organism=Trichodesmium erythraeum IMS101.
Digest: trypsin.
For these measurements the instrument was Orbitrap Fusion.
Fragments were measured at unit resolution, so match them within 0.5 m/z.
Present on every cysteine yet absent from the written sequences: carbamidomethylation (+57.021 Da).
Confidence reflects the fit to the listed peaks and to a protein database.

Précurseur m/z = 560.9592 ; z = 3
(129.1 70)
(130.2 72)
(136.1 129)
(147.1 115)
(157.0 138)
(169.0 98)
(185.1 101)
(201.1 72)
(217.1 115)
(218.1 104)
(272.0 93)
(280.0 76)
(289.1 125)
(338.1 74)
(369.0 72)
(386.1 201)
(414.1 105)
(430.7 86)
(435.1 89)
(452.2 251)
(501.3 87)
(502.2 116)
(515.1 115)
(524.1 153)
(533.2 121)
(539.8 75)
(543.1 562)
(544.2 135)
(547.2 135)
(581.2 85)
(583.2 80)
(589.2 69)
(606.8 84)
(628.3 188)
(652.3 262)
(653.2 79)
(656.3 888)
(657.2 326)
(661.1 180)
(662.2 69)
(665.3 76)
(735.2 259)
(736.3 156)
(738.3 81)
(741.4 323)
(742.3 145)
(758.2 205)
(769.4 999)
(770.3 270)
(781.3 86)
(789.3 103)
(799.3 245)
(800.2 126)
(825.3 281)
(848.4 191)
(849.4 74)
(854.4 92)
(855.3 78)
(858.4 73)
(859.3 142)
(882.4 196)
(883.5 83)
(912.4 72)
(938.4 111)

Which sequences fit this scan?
{"RQEELLLM(ox)AEYAAK": "confident"}

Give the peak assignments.
136.1  immonium Y
147.1  y1
201.1  y2-NH3
218.1  y2
272.0  b4 2+ or y3-NH3
289.1  y3
386.1  a3
414.1  b3
452.2  y4
515.1  b8 2+ or a4
543.1  b4
544.2  b4 M+1
581.2  y5
628.3  a5
652.3  y6
653.2  y6 M+1
656.3  b5
657.2  b5 M+1
741.4  a6
769.4  b6
770.3  b6 M+1
799.3  y7
800.2  y7 M+1
882.4  b7
883.5  b7 M+1
912.4  y8

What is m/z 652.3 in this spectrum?
The annotation at m/z 652.3 is y6, which stands for the last 6 residues (AEYAAK), charge 1+.

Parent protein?
Single-stranded nucleic acid binding R3H (Tery_4711, Q10VQ0), residues 102 to 115.

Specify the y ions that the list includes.
y1, y2, y3, y4, y5, y6, y7 and y8.

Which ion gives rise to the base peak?
That's b6 at m/z 769.4, in other words the first 6 residues (RQEELL), charge 1+.